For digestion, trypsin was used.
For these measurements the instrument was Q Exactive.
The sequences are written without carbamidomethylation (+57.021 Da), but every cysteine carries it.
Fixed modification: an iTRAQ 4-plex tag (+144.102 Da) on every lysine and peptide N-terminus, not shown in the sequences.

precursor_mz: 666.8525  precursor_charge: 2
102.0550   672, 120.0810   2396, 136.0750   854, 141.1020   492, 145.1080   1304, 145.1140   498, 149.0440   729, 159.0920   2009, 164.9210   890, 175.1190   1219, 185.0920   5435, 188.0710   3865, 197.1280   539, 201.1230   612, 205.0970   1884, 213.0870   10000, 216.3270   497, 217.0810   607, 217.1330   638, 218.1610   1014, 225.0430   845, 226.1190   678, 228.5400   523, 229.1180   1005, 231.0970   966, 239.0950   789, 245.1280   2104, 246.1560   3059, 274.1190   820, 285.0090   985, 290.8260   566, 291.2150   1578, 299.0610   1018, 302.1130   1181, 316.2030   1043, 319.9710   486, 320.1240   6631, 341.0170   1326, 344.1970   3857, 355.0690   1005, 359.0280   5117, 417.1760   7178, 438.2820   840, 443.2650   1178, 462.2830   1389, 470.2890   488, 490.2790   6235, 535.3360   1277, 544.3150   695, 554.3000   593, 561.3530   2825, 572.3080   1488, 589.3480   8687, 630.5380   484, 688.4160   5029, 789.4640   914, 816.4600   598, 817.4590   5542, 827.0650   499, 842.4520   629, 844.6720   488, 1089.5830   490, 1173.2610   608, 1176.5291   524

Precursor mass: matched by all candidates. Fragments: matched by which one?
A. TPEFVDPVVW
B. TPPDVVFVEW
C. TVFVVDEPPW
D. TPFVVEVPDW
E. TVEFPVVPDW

Option D, TPFVVEVPDW.

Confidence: confident, 99%
Peak assignments: {"immonium E": 102.0550, "immonium F": 120.0810, "cleaved tag": 145.1080, "immonium W": 159.0920, "internal-PD-CO": 185.0920, "internal-VP": 197.1280, "internal-VE-CO": 201.1230, "y1": 205.0970, "internal-PD": 213.0870, "internal-PF-CO": 217.1330, "a1": 218.1610, "internal-VE": 229.1180, "internal-PF": 245.1280, "b1": 246.1560, "y2-H2O": 302.1130, "y2": 320.1240, "internal-PFV": 344.1970, "y3": 417.1760, "internal-PFVV": 443.2650, "a3": 462.2830, "b3": 490.2790, "a4": 561.3530, "internal-PFVVE": 572.3080, "b4": 589.3480, "b5": 688.4160, "a6": 789.4640, "b6": 817.4590}